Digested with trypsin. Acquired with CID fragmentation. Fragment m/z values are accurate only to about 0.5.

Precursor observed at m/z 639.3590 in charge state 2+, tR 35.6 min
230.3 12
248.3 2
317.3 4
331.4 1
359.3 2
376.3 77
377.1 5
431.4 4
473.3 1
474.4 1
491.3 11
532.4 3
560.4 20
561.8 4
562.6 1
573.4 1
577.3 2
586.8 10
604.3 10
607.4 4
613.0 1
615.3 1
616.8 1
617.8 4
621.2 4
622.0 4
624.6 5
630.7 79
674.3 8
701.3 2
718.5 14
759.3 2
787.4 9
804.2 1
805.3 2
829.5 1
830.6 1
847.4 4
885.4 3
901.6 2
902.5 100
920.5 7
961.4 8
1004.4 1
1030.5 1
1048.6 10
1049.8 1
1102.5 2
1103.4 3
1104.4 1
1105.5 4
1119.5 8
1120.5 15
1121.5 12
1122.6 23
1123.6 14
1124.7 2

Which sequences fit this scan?
(tmt)-SNENLDK(tmt)
Probability: 99%

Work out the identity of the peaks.
317.3 (b1+) | 359.3 (y1-NH3+) | 376.3 (y1+) | 377.1 (y1+ iso1) | 431.4 (b2+) | 491.3 (y2+) | 532.4 (a3+) | 560.4 (b3+) | 604.3 (y3+) | 630.7 (precursor-H2O++) | 674.3 (b4+) | 718.5 (y4+) | 787.4 (b5+) | 847.4 (y5+) | 885.4 (b6-NH3+) | 902.5 (b6+) | 961.4 (y6+)

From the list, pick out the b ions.
b1, b2, b3, b4, b5 and b6.

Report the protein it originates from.
UAP56-interacting factor (Fyttd1, Q91Z49), residues 23 to 29.